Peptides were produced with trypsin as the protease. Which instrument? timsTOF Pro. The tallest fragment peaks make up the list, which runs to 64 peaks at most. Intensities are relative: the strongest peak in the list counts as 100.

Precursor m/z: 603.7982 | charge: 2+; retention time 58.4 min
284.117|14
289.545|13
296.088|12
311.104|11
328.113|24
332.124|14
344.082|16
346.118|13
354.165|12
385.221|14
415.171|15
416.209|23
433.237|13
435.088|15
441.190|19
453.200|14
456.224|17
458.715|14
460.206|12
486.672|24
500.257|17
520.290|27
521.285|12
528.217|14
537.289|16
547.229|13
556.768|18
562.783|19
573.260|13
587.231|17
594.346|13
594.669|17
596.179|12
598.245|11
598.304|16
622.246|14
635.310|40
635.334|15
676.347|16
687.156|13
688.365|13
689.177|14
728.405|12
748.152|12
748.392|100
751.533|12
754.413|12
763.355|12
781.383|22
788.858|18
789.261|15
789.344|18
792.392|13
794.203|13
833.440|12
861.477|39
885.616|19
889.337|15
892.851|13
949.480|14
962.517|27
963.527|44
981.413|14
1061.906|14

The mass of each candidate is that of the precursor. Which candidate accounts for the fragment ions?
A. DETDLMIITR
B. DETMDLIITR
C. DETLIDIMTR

DETLIDIMTR, labeled C. How many b and y ions match? 3 for A, 3 for B and 6 for C.

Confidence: 99%
Ion assignments:
328.113: b3-H2O
346.118: b3
441.190: b4-H2O
520.290: y4
537.289: y9-H2O++
635.310: y5
748.392: y6
861.477: y7
962.517: y8